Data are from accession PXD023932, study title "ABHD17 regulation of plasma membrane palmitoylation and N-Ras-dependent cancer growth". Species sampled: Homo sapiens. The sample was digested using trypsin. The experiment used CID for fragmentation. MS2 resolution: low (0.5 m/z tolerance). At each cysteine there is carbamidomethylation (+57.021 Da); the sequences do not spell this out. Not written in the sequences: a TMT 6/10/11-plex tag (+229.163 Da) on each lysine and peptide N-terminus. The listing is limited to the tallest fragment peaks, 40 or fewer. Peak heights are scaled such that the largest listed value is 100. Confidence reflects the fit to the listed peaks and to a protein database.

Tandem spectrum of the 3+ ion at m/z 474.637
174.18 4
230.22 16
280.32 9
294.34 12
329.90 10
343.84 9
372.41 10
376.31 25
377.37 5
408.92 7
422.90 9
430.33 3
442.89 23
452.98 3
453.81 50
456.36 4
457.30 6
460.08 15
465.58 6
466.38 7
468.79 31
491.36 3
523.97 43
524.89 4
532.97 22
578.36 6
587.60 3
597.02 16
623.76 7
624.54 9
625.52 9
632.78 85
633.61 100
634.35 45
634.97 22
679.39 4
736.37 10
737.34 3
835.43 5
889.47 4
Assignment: KVGTSDK
Confidence in the match: 99%
Formula: C54[13C]12H115N12[15N]3O18
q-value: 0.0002
Residues the ladder does not order: none
Peak identities:
y1: 376.31
y2: 491.36
y3: 578.36
y4: 679.39
y5: 736.37
y6: 835.43
b1: 587.60
b1(2+): 294.34
b2(2+): 343.84
b3(2+): 372.41
b4(2+): 422.90
b5(2+): 466.38
b6(2+): 523.97
b5-H2O(2+): 457.30
p-H2O(3+): 468.79
y1+i: 377.37
y5+i: 737.34